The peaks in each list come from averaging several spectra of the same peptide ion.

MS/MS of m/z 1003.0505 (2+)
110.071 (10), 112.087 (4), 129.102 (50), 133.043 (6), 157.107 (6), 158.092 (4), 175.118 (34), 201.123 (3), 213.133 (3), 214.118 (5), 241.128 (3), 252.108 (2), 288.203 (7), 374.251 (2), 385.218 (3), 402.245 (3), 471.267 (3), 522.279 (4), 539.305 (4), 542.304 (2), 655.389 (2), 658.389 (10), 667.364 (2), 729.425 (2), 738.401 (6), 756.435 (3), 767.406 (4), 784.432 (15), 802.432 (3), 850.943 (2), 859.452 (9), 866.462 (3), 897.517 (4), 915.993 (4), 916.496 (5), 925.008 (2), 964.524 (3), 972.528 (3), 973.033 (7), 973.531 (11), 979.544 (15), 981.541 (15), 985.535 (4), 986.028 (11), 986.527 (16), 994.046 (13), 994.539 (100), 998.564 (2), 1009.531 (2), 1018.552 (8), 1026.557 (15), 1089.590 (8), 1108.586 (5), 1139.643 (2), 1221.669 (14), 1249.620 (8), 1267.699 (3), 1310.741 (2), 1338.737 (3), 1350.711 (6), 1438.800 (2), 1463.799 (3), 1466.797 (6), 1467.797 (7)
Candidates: {"RTVNALEIELQAQHNLR": "near certain"}
Modifications: none
Calculated monoisotopic mass: 2004.0865 Da
Stretches of unproven order: T2-N4
Fragment ions: 175.118 y(1), 288.203 y(2), 402.245 y(3), 539.305 y(4), 667.364 y(5), 738.401 y(6), 866.462 y(7), 979.544 y(8), 1108.586 y(9), 1221.669 y(10), 1350.711 y(11), 1463.799 y(12), 925.008 y(16)++, 471.267 b(4), 542.304 b(5), 655.389 b(6), 784.432 b(7), 897.517 b(8), 1026.557 b(9), 1139.643 b(10), 1267.699 b(11), 1338.737 b(12), 1466.797 b(13), 802.432 b(14)++, 859.452 b(15)++, 915.993 b(16)++, 157.107 y(1)-H2O, 158.092 y(1)-NH3, 385.218 y(3)-NH3, 522.279 y(4)-NH3, 241.128 b(2)-NH3, 767.406 b(7)-NH3, 1009.531 b(9)-NH3, 850.943 b(15)-NH3++, 756.435 a(7), 998.564 a(9), 1310.741 a(12), 1438.800 a(13), 994.046 p-H2O++, 994.539 p-NH3++, 201.123 int TV, 214.118 int VN, 252.108 int HN, 110.071 immonium H, 112.087 immonium R-NH3, 916.496 b(16)++ isotope, 1467.797 b(13) isotope

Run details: Species sampled: Homo sapiens. Fragmented by HCD.